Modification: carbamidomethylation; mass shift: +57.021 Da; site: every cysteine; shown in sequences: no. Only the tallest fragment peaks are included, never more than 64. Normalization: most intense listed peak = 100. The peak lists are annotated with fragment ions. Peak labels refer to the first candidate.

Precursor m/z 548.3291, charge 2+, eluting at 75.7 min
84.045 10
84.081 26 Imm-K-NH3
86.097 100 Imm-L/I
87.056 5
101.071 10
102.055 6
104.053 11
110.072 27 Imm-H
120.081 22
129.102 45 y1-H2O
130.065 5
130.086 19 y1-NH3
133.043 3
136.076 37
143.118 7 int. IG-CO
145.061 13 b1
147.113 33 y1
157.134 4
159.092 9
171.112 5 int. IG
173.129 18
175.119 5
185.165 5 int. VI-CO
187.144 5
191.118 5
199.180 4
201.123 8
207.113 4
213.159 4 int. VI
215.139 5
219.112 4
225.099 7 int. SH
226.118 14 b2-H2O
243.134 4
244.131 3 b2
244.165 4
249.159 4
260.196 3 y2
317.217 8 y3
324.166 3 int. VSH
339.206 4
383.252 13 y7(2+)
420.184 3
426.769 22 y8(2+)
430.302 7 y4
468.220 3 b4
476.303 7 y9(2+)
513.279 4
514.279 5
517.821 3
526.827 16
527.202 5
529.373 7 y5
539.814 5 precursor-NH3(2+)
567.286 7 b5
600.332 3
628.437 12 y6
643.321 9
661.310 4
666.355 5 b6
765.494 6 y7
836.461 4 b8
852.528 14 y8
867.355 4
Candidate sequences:
* [+43.0058]-TVSHVVIGLK | probable, 90%
Mass error: -1.0 ppm | Intensity explained: 63% | Cleavages seen: 9 of 9 | From protein: RuvB-like helicase (NEMVEDRAFT_v1g186514, A7S760) | Species: Nematostella vectensis | Observed mass: 1094.644 Da | Residues the ladder does not order: none

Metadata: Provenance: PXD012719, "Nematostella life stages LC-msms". Species of origin: Nematostella vectensis. Proteins were digested with trypsin. The mass spectrometer used was Q Exactive, with HCD as the fragmentation method.